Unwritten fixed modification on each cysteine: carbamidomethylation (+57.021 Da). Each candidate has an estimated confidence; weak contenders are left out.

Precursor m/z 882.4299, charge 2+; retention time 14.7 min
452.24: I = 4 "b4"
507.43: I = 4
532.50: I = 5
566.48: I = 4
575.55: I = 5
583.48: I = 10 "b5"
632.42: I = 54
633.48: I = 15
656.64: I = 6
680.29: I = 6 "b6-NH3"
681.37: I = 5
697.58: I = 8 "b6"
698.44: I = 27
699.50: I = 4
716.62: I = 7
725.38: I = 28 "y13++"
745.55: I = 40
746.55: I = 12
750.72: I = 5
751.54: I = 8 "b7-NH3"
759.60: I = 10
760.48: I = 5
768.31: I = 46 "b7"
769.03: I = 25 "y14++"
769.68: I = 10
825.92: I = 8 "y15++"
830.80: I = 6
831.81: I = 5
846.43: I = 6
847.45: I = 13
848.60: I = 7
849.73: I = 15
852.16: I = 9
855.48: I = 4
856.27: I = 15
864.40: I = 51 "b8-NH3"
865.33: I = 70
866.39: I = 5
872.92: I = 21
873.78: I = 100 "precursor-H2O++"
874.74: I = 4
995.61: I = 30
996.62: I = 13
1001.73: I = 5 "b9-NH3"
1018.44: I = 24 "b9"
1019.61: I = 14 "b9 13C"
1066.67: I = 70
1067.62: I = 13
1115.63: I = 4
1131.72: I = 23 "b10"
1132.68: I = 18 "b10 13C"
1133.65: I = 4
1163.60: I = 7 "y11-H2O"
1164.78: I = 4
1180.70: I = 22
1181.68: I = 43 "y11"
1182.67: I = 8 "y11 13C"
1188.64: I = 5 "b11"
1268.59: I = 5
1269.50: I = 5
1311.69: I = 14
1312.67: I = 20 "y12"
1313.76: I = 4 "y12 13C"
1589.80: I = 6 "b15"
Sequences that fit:
#1 LNSHMNALHLGSQAN[+0.9840]R | 0.50
#2 LNSHMNALHLGSQ[+0.9840]ANR | 0.30
#3 LNSHMN[+0.9840]ALHLGSQANR | 0.05
Too few site-determining ions to place the modification firmly.
Source protein: Glucose-6-phosphate 1-dehydrogenase (G6PD, P11413)
Organism: Homo sapiens
Observed mass: 1762.845 Da

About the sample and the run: In terms of species, the sample is from Homo sapiens. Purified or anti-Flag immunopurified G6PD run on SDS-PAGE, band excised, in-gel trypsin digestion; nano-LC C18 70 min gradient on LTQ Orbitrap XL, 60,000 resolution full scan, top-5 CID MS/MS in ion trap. Conditions of this sample: strain: HEK293T; material: Flag-immunopurified G6PD from cells; genotype: G6PD site-specific acetyl-lysine K89; extract: in-gel trypsin digest of G6PD band. Proteolytic enzyme: trypsin. Which fragmentation method? CID. The fragment scans are low resolution (about ±0.5 m/z).